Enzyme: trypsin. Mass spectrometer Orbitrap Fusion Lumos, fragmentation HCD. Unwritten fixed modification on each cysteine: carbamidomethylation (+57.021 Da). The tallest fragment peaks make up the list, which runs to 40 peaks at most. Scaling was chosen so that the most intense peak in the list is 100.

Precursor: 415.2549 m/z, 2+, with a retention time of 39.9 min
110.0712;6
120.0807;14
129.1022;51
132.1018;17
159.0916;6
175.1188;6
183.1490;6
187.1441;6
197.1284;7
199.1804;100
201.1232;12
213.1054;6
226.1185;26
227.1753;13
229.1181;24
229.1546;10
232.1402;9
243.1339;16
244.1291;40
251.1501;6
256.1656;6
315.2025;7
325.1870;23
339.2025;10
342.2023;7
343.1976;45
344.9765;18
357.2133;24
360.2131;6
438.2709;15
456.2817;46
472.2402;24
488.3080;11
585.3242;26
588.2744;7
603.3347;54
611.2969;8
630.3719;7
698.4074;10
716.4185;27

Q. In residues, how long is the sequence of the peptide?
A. The peptide has 7 residues.

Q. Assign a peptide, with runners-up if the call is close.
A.
  LLDKVEL, probability 0.95

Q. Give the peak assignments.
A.
132.1018	y_1
199.1804	a_2
227.1753	b_2
243.1339	y_2-H2O
342.2023	b_3
343.1976	int. DKV
357.2133	int. LDK
360.2131	y_3
456.2817	int. LDKV
472.2402	int. DKVE
488.3080	y_4
585.3242	y_5-H2O
603.3347	y_5
698.4074	b_6
716.4185	y_6

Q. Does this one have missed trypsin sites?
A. Cleavage did not occur after K4; the total is 1.

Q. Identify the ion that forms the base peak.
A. At m/z 199.1804 the ion is a_2, which denotes the first 2 residues (LL), charge 1+, minus CO.

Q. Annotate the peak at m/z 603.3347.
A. m/z 603.3347 is labelled y_5, which refers to the last 5 residues (DKVEL), charge 1+.